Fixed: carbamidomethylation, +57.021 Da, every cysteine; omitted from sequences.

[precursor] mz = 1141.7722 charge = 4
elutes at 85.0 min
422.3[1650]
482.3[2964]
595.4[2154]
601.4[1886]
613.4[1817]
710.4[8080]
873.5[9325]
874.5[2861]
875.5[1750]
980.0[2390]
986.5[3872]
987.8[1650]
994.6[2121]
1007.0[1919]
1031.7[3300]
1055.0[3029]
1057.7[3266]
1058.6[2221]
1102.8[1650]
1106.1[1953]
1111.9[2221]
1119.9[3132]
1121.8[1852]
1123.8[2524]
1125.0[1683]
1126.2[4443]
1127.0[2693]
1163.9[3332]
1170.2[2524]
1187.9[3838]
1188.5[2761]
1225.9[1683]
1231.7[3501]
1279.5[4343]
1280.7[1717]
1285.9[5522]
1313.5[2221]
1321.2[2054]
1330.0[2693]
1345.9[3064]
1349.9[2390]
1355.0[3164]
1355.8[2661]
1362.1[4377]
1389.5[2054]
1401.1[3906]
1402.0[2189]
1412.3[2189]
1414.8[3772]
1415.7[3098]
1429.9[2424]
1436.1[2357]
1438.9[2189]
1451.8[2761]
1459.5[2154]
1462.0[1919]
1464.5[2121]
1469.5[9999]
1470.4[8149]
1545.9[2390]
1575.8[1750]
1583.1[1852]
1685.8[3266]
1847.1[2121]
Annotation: 482.3 is y3 +CFR, 595.4 is y4 +I, 710.4 is y5 +D, 873.5 is y6 +Y, 986.5 is y7 +L, 1057.7 is y8 +A, 1355.0 is y34+++, 601.4 is b6, 1163.9 is b21++, 1188.5 is b11-NH3, 874.5 is y6 iso1, 1058.6 is y8 iso1
Interpretation: VSDTVVEPYNTTLSVHQLVENSDESMCIDNEALYDICFR isolated at M+1, more likely than not, 70%; or VSDTVVEPYNTTLSVHQLVEN[Deamidated]SDESMCIDNEALYDICFR, less likely, 5%
Either deamidation, or the instrument picked a heavier isotope.
Measured neutral mass: 4563.060 Da (M+1 peak)

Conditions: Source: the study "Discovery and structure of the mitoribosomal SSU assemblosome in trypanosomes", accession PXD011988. In terms of species, the sample is from Trypanosoma brucei brucei TREU927. Digestion of the proteins employed trypsin. The instrument used was LTQ Orbitrap Elite. The fragment scans are low resolution (about ±0.5 m/z).